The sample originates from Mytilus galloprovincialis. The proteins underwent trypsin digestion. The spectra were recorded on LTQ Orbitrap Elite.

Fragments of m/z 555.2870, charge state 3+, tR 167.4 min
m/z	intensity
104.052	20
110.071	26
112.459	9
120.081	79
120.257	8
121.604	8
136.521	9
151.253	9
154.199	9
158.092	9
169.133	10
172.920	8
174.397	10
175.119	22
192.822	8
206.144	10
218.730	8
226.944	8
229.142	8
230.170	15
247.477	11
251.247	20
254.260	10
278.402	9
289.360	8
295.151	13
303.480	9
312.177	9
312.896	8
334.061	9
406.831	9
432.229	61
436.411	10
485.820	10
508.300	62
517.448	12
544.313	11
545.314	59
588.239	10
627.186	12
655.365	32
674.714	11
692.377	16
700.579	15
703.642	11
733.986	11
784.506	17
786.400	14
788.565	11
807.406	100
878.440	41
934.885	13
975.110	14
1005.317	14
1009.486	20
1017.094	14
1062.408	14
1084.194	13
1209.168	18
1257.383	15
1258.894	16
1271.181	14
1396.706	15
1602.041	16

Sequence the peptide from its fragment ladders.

For the precursor at m/z 555.2870 in charge state 3+, the neutral mass is 1662.839 Da.

y fragments, read from the C-terminus, starting with one water and one proton (19.018):
y1 175.119: +156.101 = R
y2 312.177: +137.058 = H
y4 508.300: +196.123 = a gap that may be P + V (this step gives no order)
y5 655.365: +147.065 = F
y6 786.400: +131.035 = M
MH+ - last y ion: 877.45 = a gap that this step does not resolve

b series, read from the N-terminus, starting from a proton (1.007):
b2 432.229: +431.222 = a gap that may be A + M, or D + S, after taking off the terminal +229.16 (this step gives no order)
b3 545.314: +113.085 = L/I
b4 692.377: +147.063 = F
b5 807.406: +115.029 = D
b6 878.440: +71.034 = A
b7 1009.486: +131.046 = M

Reading, N- to C-terminus: {431.222}LFDAMF{196.123}HR (unresolved stretches are given as masses). L = Leu or Ile.

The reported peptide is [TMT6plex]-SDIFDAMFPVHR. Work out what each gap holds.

431.222: [TMT6plex]-SD, 431.222 by calculation
196.123: PV, 196.121 by calculation
Total: 1662.839 Da calculated, 1662.839 Da from the precursor.

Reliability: 0.99
Matched peaks: 104.052 immonium M, 110.071 immonium H, 120.081 immonium F, 158.092 y1-NH3, 175.119 y1, 230.170 cleaved tag, 295.151 y2-NH3, 312.177 y2, 432.229 b2, 508.300 y4, 545.314 b3, 655.365 y5, 692.377 b4, 786.400 y6, 807.406 b5, 878.440 b6, 1009.486 b7